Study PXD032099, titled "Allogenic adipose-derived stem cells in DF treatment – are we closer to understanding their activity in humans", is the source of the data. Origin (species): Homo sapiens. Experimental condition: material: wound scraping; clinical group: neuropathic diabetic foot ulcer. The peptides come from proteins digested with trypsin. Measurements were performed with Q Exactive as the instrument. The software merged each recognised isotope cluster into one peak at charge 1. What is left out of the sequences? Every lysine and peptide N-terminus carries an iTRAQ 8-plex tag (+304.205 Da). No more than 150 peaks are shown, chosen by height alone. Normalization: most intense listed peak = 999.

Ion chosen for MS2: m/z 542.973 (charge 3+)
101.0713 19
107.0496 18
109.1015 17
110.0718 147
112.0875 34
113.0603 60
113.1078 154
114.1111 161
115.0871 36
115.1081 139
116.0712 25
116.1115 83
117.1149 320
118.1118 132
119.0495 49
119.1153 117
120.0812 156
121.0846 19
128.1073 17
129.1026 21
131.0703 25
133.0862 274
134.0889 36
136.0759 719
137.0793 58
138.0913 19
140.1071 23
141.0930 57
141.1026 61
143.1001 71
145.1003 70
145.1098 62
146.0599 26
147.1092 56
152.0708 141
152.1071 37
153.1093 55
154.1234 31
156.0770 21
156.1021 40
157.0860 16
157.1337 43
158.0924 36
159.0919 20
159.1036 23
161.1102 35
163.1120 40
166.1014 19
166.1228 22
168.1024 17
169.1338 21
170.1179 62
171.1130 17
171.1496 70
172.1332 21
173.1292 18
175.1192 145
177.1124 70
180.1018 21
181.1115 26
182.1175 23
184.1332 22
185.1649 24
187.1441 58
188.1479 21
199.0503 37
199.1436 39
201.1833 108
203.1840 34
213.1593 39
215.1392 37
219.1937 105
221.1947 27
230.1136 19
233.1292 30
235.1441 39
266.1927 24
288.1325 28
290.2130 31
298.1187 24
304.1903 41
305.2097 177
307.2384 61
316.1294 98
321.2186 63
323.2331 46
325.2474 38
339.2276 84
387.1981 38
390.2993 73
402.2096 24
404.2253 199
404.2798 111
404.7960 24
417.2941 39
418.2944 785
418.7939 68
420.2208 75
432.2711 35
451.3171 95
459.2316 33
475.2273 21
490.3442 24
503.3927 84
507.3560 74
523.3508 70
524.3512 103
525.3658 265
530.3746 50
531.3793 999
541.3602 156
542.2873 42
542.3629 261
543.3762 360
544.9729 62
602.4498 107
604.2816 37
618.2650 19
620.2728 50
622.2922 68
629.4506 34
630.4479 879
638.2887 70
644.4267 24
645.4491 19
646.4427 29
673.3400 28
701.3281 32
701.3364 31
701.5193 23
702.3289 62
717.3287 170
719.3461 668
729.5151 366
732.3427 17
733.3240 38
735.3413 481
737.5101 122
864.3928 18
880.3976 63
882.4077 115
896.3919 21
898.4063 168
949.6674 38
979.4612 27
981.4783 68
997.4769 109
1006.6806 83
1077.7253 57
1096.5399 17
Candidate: no reliable match